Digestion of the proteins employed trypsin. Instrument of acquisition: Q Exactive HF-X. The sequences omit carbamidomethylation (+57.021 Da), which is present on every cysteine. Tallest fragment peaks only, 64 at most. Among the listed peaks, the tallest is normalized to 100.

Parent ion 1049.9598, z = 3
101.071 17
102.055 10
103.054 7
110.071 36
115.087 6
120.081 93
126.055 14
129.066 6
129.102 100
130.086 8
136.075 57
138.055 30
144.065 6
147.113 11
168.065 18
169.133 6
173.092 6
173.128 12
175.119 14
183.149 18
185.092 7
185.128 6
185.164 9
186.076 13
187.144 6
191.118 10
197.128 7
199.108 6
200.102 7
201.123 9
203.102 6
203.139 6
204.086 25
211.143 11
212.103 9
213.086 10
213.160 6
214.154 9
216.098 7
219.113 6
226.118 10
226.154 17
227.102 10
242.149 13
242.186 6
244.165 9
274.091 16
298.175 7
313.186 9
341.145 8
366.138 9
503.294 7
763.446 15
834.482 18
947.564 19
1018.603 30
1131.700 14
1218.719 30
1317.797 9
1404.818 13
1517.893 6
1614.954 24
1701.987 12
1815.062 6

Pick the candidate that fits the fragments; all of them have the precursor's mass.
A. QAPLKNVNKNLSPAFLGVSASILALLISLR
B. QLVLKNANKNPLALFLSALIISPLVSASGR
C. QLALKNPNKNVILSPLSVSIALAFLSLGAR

C. Number of matched b and y ions: 3 for A, 5 for B and 16 for C.

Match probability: 0.99
Fragment annotation: y1+ (175.12); y5+ (503.29); y7+ (763.45); y8+ (834.48); y9+ (947.56); y10+ (1018.60); y11+ (1131.70); y12+ (1218.72); y13+ (1317.80); y14+ (1404.82); y15+ (1517.89); y16+ (1614.95); y17+ (1701.99); y18+ (1815.06); b2+ (242.15); b3+ (313.19); a1+ (101.07); a2+ (214.15); internal-LSP (298.18); Imm-F (120.08)